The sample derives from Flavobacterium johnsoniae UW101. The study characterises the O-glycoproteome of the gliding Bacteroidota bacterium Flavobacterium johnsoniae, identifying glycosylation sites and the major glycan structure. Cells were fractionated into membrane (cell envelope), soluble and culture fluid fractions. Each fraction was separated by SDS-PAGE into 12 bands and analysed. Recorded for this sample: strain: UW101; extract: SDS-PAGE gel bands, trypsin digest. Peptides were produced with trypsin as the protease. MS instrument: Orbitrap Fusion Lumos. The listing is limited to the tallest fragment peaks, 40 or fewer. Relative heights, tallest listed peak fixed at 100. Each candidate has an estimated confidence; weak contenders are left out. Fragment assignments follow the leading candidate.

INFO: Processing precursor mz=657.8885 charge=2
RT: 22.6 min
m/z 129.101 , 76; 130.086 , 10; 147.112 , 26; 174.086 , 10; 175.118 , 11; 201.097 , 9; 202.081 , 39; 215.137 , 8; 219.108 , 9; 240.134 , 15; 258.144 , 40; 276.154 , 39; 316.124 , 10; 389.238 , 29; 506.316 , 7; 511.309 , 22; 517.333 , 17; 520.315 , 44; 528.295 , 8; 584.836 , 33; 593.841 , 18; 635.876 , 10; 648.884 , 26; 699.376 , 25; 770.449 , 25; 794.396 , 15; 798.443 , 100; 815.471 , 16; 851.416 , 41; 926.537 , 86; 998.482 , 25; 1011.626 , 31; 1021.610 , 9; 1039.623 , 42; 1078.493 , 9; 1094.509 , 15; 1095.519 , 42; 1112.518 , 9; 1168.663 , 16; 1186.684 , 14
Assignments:
m/z 798.443: b7
m/z 926.537: b8
m/z 129.101: y1-H2O
m/z 520.315: b9++
m/z 1039.623: b9
m/z 258.144: y2-H2O
m/z 276.154: y2
m/z 584.836: b10++
m/z 1011.626: a9
m/z 389.238: y3
m/z 648.884: parent-H2O++
m/z 147.112: y1
m/z 699.376: b6
m/z 770.449: a7
m/z 511.309: b9-H2O++
m/z 517.333: y4
m/z 1168.663: b10
m/z 130.086: y1-NH3
m/z 1021.610: b9-H2O
m/z 215.137: b2
Call: TLREQAVKIEK
Reliability: 99%
Modifications: none; Molecular formula: C57H103N17O18; Calculated mass: 1313.7667 Da; Precursor mass error: -3.2 ppm; Matched intensity: 68%; Backbone bonds with an ion: 6 of 10; Protein match: cytochrome-c oxidase (Fjoh_2537, A5FGW0); Position in protein: 663-673; Residues whose order the peaks leave open: T1-L2, R3-A6